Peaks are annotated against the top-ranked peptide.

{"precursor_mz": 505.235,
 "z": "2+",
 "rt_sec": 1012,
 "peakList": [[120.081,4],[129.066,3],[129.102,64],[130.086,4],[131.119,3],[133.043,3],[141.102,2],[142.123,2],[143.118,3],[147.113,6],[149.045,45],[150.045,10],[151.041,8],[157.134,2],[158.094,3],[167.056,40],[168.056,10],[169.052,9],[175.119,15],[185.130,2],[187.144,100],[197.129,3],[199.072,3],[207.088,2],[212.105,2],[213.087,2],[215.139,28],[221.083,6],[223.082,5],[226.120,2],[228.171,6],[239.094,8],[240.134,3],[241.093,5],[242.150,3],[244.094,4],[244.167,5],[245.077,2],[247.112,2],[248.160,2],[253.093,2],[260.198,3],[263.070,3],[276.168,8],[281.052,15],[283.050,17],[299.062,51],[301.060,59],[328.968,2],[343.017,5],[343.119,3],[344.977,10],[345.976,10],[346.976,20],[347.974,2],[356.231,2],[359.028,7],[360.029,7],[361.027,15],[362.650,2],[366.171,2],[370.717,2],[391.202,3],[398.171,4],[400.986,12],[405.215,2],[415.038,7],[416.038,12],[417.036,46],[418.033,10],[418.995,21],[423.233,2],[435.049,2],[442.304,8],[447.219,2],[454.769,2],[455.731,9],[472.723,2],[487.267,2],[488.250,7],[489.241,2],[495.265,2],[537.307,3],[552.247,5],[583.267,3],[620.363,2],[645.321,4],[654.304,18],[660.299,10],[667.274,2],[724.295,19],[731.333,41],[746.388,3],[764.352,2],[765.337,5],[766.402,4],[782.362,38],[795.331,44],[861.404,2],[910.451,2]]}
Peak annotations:
187.144,a2
795.331,y7
731.333,y7-CH4SO
215.139,b2
724.295,y6
175.119,y1
660.299,y6-CH4SO
276.168,y2
488.250,y4-CH4SO
552.247,y4
244.094,internal AGD
398.171,y7^2
197.129,b2-H2O
242.150,internal LAG
158.094,y1-NH3
667.274,y5
366.171,y7-CH4SO^2
405.215,y3
362.650,y6^2
Match: TLAGDM[Oxidation]ETR (confidence 99%)
Modified residues: oxidation on M6
Calculated mass: 1008.4546 Da
Explained intensity: 29%
Backbone bonds with an ion: 7 of 8
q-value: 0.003
Neutral mass: 1008.455 Da
Peptide ends: one end was not made by the enzyme

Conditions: Species sampled: Dicentrarchus labrax. Peptides were produced with trypsin as the protease. For these measurements the instrument was Orbitrap Exploris 480.